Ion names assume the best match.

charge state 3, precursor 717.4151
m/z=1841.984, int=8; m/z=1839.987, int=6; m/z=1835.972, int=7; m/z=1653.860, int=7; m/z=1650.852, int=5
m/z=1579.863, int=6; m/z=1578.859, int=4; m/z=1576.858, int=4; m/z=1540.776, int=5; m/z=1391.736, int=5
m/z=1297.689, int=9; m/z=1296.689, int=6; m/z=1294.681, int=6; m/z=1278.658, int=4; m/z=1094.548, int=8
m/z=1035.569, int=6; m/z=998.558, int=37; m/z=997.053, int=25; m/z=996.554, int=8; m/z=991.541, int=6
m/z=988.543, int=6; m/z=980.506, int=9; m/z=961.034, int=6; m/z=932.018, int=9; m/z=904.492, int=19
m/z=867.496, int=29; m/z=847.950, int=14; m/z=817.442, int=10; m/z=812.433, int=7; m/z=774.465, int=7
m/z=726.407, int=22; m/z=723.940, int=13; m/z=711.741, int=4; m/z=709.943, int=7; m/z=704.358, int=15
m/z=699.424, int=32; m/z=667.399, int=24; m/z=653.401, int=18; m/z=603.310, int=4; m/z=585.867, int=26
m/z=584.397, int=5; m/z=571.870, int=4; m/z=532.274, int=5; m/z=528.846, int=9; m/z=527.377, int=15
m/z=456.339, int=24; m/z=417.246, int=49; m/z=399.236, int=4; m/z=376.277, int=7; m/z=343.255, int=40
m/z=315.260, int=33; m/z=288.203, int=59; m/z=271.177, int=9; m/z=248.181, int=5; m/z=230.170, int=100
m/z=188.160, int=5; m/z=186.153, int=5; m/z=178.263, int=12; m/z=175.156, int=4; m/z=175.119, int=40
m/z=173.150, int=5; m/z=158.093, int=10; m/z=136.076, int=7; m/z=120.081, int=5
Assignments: 136.076 immonium Y | 158.093 y1-NH3 | 175.119 y1 | 230.170 cleaved tag | 271.177 y2-NH3 | 288.203 y2 | 315.260 a1 | 343.255 b1 | 399.236 y3-H2O | 417.246 y3 | 456.339 b2 | 527.377 b3 | 528.846 b6(2+) | 532.274 y4 | 584.397 b4 | 585.867 b7(2+) | 603.310 y5 | 667.399 b8(2+) | 699.424 b5 | 704.358 y6 | 711.741 prec-NH3(3+) | 723.940 b9(2+) | 726.407 y10(2+) | 774.465 b10(2+) | 812.433 y12(2+) | 817.442 y7 | 847.950 y13(2+) | 867.496 b12(2+) | 904.492 y14(2+) | 932.018 b13(2+) | 980.506 y8 | 1094.548 y9
Possible peptides: {"[TMT6plex]-ILAGDK[TMT6plex]NYITADELR": 0.99}
Calculated monoisotopic mass: 2149.2149 Da; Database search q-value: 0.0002; Order taken from the database: none

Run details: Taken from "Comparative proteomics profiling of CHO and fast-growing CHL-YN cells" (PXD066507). organism=Cricetulus griseus. The sample: tmt channels: CHO-K1-IgG cells, CHL-YN-IgG cells, lung tissue (triplicates); fraction: 12. Proteolysis was carried out with trypsin. How were the spectra acquired? On Orbitrap Fusion Lumos, using HCD.